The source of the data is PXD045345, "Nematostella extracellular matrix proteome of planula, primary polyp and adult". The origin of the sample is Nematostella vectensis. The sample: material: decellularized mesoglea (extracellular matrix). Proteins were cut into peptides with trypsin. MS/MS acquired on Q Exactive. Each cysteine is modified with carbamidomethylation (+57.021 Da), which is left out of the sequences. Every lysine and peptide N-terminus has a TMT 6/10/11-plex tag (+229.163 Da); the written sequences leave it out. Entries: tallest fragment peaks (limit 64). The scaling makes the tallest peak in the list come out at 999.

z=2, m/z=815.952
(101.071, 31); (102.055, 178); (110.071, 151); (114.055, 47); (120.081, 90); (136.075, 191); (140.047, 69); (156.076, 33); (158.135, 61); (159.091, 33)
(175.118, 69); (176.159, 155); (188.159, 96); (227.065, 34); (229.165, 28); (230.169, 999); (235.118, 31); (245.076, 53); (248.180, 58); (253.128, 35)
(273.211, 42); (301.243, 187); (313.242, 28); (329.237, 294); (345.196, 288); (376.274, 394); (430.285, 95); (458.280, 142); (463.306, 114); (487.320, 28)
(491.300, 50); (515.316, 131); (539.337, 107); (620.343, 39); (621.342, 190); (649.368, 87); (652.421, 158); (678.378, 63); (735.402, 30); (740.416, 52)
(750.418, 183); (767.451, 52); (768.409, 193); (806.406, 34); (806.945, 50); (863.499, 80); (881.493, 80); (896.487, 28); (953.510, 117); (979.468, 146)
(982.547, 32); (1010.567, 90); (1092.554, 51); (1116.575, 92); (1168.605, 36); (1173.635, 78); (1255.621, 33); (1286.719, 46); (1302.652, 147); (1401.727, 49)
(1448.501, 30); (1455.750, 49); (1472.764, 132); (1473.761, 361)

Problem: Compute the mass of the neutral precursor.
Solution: 1629.889 Da, i.e. (m/z − 1.00728) × 2.

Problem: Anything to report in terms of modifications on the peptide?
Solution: None.

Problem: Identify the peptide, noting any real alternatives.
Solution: {"DIYFITGESK": 0.90}

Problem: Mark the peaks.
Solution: 102.055 -> Imm-E; 120.081 -> Imm-F; 136.075 -> Imm-Y; 230.169 -> whole tag; 345.196 -> b1; 376.274 -> y1; 430.285 -> a2; 458.280 -> b2; 463.306 -> y2; 621.342 -> b3; 649.368 -> y4; 740.416 -> a4; 750.418 -> y5; 768.409 -> b4; 806.945 -> prec-H2O^2; 863.499 -> y6; 881.493 -> b5; 982.547 -> b6; 1010.567 -> y7; 1168.605 -> b8; 1173.635 -> y8; 1286.719 -> y9

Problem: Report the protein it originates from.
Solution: Histidine kinase/HSP90-like ATPase domain-containing protein (NEMVEDRAFT_v1g178640, A7RJ66), residues 484 to 493 (not unique: other genes encoding it, 1).

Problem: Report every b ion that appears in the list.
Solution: b1, b2, b3, b4, b5, b6 and b8.

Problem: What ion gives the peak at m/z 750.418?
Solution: The identity of the m/z 750.418 peak is y5: the last 5 residues (TGESK), charge 1+.